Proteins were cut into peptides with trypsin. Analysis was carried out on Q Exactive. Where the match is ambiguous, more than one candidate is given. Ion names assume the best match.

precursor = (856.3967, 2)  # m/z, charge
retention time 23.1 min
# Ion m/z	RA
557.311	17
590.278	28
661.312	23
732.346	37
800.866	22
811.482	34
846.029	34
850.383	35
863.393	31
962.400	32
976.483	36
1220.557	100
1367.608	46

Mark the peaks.
590.278 = y5, 661.312 = y6 +A, 732.346 = y7 +A, 863.393 = y8 +M, 976.483 = y9 +L, 1220.557 = y11 +DE, 1367.608 = y12 +F

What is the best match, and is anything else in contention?
SEKFDELMAAANEEK
How sure: confident
Other contenders: none close

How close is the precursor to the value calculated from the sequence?
Calc. m/z 856.3958, error +1.0 ppm.

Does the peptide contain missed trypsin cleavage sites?
Missed cleavages: 1; C-terminal to K3.